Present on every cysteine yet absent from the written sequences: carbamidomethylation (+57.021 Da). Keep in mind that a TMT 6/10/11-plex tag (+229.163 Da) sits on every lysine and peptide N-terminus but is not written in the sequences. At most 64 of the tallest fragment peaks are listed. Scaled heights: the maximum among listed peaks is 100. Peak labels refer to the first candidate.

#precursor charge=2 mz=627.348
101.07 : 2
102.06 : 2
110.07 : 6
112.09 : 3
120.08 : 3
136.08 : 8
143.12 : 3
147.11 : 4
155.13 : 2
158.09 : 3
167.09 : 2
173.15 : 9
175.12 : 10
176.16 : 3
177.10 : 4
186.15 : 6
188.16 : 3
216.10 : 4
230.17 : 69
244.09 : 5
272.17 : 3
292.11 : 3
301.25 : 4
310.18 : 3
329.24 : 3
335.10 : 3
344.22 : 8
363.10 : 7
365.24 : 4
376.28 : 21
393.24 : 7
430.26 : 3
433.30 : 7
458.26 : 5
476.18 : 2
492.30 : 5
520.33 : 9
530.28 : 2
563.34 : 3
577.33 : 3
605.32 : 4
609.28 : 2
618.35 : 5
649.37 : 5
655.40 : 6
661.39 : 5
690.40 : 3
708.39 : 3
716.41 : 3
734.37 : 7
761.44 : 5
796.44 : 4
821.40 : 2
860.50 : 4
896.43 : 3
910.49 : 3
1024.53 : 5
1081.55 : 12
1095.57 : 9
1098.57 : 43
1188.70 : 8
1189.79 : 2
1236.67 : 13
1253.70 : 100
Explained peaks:
376.28: y1
433.30: y2
520.33: y3
649.37: y4
796.44: y5
910.49: y6
344.22: b1
458.26: b2
605.32: b3
734.37: b4
821.40: b5
430.26: a2
577.33: a3
618.35: parent-H2O^2
1253.70: parent
102.06: imm E
120.08: imm F
230.17: tag ion
Hits: {"NNFESGK": "almost certain, 99%"}
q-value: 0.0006
Organism: Cupriavidus necator
Order not shown by the fragments: none

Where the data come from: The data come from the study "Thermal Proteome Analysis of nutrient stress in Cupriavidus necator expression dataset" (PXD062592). Sample from Cupriavidus necator H16. Recorded for this sample: strain: H16; material: cells. Digested with trypsin. Analysis was carried out on Q Exactive. Fragments with a clear isotope pattern were recalculated as singly charged ions.